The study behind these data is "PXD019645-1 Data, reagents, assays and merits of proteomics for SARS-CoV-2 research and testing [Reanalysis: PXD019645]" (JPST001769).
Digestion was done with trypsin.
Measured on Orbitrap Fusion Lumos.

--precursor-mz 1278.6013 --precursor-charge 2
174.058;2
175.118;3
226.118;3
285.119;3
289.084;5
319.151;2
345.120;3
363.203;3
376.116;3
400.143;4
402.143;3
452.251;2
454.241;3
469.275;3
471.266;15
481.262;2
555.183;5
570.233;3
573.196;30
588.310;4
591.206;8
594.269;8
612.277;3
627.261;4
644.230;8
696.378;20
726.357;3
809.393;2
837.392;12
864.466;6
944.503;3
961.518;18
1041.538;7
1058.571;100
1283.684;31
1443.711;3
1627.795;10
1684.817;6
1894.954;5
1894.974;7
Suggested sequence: (+42.01)-MDSNTAPLGPSC(+57.02)PQPPPAPQPQAR [99%]
Theoretical neutral mass: 2555.1897 Da
Explained intensity: 84%
Bonds covered: 15 of 23
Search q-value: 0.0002
Measured neutral mass: 2555.188 Da
Ion assignments:
174.058,b1+
175.118,y1+
226.118,int. PQ
289.084,b2+
345.120,int. PSC(+57.02)
363.203,int. PPPA
376.116,b3+
402.143,int. GPSC(+57.02)
452.251,int. PLGPS
454.241,y4-NH3+
471.266,y4+
570.233,int. PSC(+57.02)PQ
573.196,b5-H2O+
588.310,int. PQPPPA
591.206,b5+
612.277,int. PLGPSC(+57.02)
644.230,b6-H2O+
696.378,y6+
864.466,y8+
961.518,y9+
1041.538,y10-NH3+
1058.571,y10+
1283.684,y12+
1443.711,y13+
1627.795,y15+
1684.817,y16+
1894.954,y18+